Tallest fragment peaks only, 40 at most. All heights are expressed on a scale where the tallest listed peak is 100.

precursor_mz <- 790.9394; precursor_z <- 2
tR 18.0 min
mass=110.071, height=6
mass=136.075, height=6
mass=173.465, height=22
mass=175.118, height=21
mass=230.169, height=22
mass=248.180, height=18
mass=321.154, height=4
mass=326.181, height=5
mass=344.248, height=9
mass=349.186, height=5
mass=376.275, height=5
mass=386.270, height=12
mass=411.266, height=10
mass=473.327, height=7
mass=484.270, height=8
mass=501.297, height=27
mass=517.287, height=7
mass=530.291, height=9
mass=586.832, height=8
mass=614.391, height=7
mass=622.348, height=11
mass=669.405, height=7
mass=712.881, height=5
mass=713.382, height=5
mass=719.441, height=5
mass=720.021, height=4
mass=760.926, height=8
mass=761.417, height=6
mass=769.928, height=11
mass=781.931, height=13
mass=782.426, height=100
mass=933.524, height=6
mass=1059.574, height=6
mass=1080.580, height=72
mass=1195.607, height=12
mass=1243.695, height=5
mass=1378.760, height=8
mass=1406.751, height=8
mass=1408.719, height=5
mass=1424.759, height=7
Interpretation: (+229.16)-RDPNLAYIAYR, confident
PTMs: a TMT 6/10/11-plex tag on the N-terminus | Molecular formula: C69[13C]4H114N19[15N]O19 | Error: -2.0 ppm | Matched intensity: 68% | Bonds covered: 6 of 10 | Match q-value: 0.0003 | Neutral mass: 1579.864 Da | Order not fixed by the main ion series: P3-Y7
Matched peaks: immonium Y at 136.075, y1 at 175.118, cleaved tag at 230.169, y2-17 at 321.154, b1 at 386.270, b2-17 at 484.270, b2 at 501.297, b7^2 at 530.291, b8^2 at 586.832, b9^2 at 622.348, prec-18^2 at 781.931, prec-17^2 at 782.426, b7 at 1059.574, y9 at 1080.580, y10 at 1195.607, b9 at 1243.695, a10 at 1378.760, b10 at 1406.751

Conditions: Organism of origin: Thermochaetoides thermophila. Sample details: strain: CGMCC 3.17990; material: mycelium; medium: CCM medium; time: 3 days growth; temperature: 30, 50 and 55 °C mixed in one TMT set; fraction: 17. The proteins had been digested by trypsin. Acquisition: HCD on Q Exactive Plus.